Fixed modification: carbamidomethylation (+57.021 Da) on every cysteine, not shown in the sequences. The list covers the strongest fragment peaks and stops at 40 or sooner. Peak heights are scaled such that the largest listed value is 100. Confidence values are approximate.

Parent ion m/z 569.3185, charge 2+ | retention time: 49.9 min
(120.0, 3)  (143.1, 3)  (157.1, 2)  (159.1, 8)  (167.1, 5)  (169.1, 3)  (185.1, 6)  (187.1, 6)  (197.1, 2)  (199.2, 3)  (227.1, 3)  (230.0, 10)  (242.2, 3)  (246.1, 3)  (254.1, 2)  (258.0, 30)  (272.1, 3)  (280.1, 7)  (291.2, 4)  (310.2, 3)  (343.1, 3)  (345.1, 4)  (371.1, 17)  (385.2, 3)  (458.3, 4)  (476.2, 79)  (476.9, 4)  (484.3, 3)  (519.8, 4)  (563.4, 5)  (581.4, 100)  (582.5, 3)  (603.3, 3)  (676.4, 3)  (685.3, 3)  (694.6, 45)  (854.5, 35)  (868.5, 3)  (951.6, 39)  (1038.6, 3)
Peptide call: VSPCLPVLSR[Label:13C(6)15N(4)] [99%]
PTMs: a heavy SILAC label on R10; Elemental formula: C43[13C]6H86N10[15N]4O14S; Theoretical neutral mass: 1136.6251 Da; Precursor error: -2.4 ppm; Matched intensity: 76%; Protein's organism: Homo sapiens; Residues whose order the peaks leave open: none
Fragment annotation:
ion	m/z
a2	159.1
y1-H2O	167.1
b2-H2O	169.1
y1	185.1
b2	187.1
y2	272.1
y5^2+	291.2
y3	385.2
y8^2+	476.2
y4	484.3
y9^2+	519.8
y5-H2O	563.4
y5	581.4
y5 13C	582.5
y6-H2O	676.4
y6	694.6
y7	854.5
y8	951.6
y9	1038.6

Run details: The origin of the sample is Homo sapiens. Conditions of this sample: strain: HEK293 Flp-In T-REx; material: whole cell lysate; medium: SILAC DMEM high glucose with 10% dialyzed FBS; time: 72 h after siRNA transfection; silac mix: TRABD siRNA versus non-targeting siRNA. Digestion: trypsin. Measured on Orbitrap Ascend (HCD). Fragment m/z values are accurate only to about 0.5.